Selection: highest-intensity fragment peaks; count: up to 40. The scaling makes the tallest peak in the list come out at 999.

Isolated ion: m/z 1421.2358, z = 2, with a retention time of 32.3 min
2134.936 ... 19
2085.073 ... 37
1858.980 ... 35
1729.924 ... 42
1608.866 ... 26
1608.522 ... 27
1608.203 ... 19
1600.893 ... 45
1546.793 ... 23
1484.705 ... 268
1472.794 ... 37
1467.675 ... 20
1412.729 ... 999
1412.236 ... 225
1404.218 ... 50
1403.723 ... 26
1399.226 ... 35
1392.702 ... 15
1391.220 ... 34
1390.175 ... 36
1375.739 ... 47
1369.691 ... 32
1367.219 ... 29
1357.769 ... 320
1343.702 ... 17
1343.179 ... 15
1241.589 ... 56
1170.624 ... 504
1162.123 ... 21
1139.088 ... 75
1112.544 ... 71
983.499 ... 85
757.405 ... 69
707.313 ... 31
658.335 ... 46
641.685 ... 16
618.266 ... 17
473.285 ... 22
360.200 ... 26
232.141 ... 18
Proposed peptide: C(+57.02)LLDRVPEEEKDTNVQVLMVLGAGR
How sure: 90%
Not ruled out: none found
Modified residues: carbamidomethylation on C1
Chemical formula: C120H205N35O40S2
Theoretical neutral mass: 2840.4524 Da
Explained intensity: 84%
Bond coverage: 11 of 24
Measured neutral mass: 2840.457 Da
Order not shown by the fragments: C1-D4, P7-E8, T13-V20, G22-A23, G24-R25
Annotated peaks:
  1412.729 p-NH3++
  1170.624 y21++
  1357.769 y13
  1484.705 b12
  1412.236 p-H2O++
  983.499 b8
  1112.544 b9
  757.405 b6
  1241.589 b10
  658.335 b5
  1600.893 y15
  1729.924 y16
  1472.794 y14
  2085.073 y19
  1858.980 y17
  1369.691 b11
  360.200 y4
  473.285 y5
  1162.123 y21-NH3++
  1467.675 b12-NH3
  232.141 y2

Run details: The sample derives from Homo sapiens. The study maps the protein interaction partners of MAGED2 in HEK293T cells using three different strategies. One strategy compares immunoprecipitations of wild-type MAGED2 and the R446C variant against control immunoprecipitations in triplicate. Sample details: strain: HEK293T; material: cells; treatment: control immunoprecipitation. The protease used was trypsin. Precursors were fragmented using HCD.